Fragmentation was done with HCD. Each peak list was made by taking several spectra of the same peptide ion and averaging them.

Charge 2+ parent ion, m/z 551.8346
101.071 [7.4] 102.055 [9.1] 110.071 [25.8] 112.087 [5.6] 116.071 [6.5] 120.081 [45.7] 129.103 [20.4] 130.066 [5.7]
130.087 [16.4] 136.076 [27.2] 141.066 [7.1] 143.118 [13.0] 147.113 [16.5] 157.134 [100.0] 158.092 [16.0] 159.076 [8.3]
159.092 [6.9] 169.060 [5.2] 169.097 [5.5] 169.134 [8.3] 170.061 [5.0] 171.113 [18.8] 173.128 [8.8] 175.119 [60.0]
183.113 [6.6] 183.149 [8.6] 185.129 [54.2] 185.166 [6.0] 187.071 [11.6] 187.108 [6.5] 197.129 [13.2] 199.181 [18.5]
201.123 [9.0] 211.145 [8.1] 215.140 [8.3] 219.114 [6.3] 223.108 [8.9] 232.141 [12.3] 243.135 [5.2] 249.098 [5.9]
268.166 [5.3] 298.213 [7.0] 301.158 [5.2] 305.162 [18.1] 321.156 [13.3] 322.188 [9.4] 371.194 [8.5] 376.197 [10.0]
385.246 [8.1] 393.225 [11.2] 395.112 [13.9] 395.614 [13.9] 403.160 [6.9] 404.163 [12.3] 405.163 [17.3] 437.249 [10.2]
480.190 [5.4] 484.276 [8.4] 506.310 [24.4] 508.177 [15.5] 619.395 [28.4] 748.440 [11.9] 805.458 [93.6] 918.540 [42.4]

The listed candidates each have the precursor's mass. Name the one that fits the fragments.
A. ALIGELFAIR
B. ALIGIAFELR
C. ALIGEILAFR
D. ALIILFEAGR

Answer: C

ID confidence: firm
What each peak is: a2 at 157.134, y7 at 805.458, y1 at 175.119, b2 at 185.129, imm(F) at 120.081, y8 at 918.540, y5 at 619.395, y4 at 506.310, int(IG) at 171.113, y2-NH3 at 305.162, y1-NH3 at 158.092, int(IG-CO) at 143.118, y6 at 748.440, int(GE) at 187.071, y3 at 393.225, y3-NH3 at 376.197, y2 at 322.188, imm(E) at 102.055, b5 at 484.276, int(EI-CO) at 215.140, int(GE-CO) at 159.076, b3 at 298.213, int(AF) at 219.114, imm(R-NH3) at 112.087, int(EI) at 243.135, int(GE-H2O) at 169.060